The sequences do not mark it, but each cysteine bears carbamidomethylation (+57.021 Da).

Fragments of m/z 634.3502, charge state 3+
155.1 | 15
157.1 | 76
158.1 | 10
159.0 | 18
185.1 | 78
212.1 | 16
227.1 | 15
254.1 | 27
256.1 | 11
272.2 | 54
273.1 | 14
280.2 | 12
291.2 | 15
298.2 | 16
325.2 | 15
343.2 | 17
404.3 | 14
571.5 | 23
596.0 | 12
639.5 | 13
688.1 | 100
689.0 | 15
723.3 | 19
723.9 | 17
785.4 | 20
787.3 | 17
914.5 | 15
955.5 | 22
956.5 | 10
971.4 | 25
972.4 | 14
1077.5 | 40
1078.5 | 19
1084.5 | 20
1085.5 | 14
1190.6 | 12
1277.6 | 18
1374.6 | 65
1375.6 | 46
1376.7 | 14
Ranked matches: {"LASALAPSIYEHEDIK[Label:13C(6)15N(2)]K[Label:13C(6)15N(2)]": "firm"}
Theoretical neutral mass: 1900.0277 Da | Precursor mass error: +0.6 ppm | Matched intensity: 69% | Backbone bonds with an ion: 13 of 16 | Neutral mass: 1900.029 Da
What each peak is:
155.1 | 15 y1
157.1 | 76 a2
158.1 | 10 ?
159.0 | 18 ?
185.1 | 78 b2
212.1 | 16 ?
227.1 | 15 ?
254.1 | 27 b3-H2O
256.1 | 11 ?
272.2 | 54 b3
273.1 | 14 ?
280.2 | 12 ?
291.2 | 15 y2
298.2 | 16 ?
325.2 | 15 b4-H2O
343.2 | 17 b4
404.3 | 14 y3
571.5 | 23 ?
596.0 | 12 y9++
639.5 | 13 y10++
688.1 | 100 y11++
689.0 | 15 ?
723.3 | 19 y12++
723.9 | 17 ?
785.4 | 20 y6
787.3 | 17 ?
914.5 | 15 y7
955.5 | 22 ?
956.5 | 10 ?
971.4 | 25 ?
972.4 | 14 ?
1077.5 | 40 y8
1078.5 | 19 y8 isotope
1084.5 | 20 ?
1085.5 | 14 ?
1190.6 | 12 y9
1277.6 | 18 y10
1374.6 | 65 y11
1375.6 | 46 y11 isotope
1376.7 | 14 ?

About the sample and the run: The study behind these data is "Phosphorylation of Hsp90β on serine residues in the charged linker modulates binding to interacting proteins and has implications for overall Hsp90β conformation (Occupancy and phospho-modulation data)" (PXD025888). The origin of the sample is Homo sapiens. The experiment used Orbitrap Fusion as its mass spectrometer. Fragment m/z values are accurate only to about 0.5.